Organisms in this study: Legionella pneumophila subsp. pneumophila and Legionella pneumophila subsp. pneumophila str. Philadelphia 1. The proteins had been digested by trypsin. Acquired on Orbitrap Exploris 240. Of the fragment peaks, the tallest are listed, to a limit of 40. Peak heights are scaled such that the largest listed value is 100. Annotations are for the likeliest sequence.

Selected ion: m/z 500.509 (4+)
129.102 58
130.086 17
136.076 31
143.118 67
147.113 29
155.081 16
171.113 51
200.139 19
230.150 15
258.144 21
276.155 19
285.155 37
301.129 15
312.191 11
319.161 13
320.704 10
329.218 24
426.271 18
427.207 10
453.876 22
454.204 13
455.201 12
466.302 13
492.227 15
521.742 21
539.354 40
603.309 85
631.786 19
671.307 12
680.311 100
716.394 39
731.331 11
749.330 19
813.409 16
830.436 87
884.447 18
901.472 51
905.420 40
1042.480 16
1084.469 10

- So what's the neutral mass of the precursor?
  It comes to 1998.007 Da, via (m/z − 1.00728) × 4.

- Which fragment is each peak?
  147.113 y1; 276.155 y2; 492.227 y4; 749.330 y6; 905.420 y8; 1042.480 y9; 521.742 y9^2; 631.786 y11^2; 680.311 y12^2; 453.876 y12^3; 230.150 b2; 329.218 b3; 426.271 b4; 539.354 b5; 320.704 b6^2; 129.102 y1-H2O; 130.086 y1-NH3; 258.144 y2-H2O; 671.307 y12-H2O^2; 312.191 b3-NH3; 155.081 internal-PG; 301.129 internal-YH; 455.201 internal-PGYH; 136.076 immonium Y

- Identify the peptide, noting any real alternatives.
  * TKVPLTPGYHGVEQSEEK: 0.99

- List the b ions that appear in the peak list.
  b2, b3, b4, b5 and b6.

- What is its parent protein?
  Biotin carboxylase (lpg1829, Q5ZUG9, Legionella pneumophila), residues 149 to 166.